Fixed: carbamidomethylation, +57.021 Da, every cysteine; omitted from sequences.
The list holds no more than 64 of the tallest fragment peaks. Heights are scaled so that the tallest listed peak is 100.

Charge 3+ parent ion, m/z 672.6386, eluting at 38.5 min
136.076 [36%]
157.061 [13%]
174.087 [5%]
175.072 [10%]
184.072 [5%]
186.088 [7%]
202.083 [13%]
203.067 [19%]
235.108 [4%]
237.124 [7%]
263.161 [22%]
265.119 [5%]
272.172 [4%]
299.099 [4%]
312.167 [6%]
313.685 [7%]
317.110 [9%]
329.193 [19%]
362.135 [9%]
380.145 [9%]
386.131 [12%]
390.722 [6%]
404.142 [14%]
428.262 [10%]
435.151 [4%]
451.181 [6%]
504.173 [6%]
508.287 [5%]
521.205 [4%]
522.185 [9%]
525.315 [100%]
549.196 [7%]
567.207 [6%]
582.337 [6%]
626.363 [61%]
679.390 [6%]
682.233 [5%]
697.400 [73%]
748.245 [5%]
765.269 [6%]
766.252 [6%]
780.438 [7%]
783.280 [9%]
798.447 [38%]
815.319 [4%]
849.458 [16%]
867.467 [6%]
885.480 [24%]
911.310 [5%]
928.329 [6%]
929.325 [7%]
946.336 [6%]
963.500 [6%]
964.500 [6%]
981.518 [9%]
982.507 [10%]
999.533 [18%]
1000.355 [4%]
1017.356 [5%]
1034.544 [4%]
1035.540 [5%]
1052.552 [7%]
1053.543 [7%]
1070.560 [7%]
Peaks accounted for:
| m/z | ion |
|---|---|
| 272.17 | y2 +PR |
| 329.19 | y3 +G |
| 428.26 | y4 +V |
| 525.32 | y5 +P |
| 263.16 | y5++ |
| 626.36 | y6 +T |
| 313.69 | y6++ |
| 697.40 | y7 +A |
| 798.45 | y8 +T |
| 885.48 | y9 +S |
| 1070.56 | y11 +AN |
| 203.07 | b2 +SD |
| 317.11 | b3 +N |
| 404.14 | b4 +S |
| 567.21 | b5 +Y |
| 682.23 | b6 +D |
| 783.28 | b7 +T |
| 946.34 | b8 +Y |
| 312.17 | y3-NH3 |
| 508.29 | y5-NH3 |
| 679.39 | y7-H2O |
| 780.44 | y8-H2O |
| 390.72 | y8-H2O++ |
| 867.47 | y9-H2O |
| 981.52 | y10-H2O |
| 1052.55 | y11-H2O |
| 1053.54 | y11-NH3 |
| 299.10 | b3-H2O |
| 386.13 | b4-H2O |
| 549.20 | b5-H2O |
| 765.27 | b7-H2O |
| 766.25 | b7-NH3 |
| 928.33 | b8-H2O |
| 929.33 | b8-NH3 |
| 1000.36 | b9-NH3 |
| 175.07 | a2 |
| 174.09 | int NS-CO |
| 184.07 | int NS-H2O |
| 186.09 | int AN |
| 202.08 | int NS |
| 235.11 | int YA |
| 237.12 | int TY-CO |
| 265.12 | int TY |
| 362.14 | int YDT-H2O |
| 380.15 | int YDT |
| 451.18 | int DTYA |
| 136.08 | imm Y |
Match: SDNSYDTYANSTATPVGPR (confidence 0.99)
Precursor error: +3.5 ppm; Bond coverage: 15 of 18; Protein's organism: Homo sapiens; Measured neutral mass: 2014.894 Da

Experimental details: The material is from Homo sapiens. Fragmentation = HCD.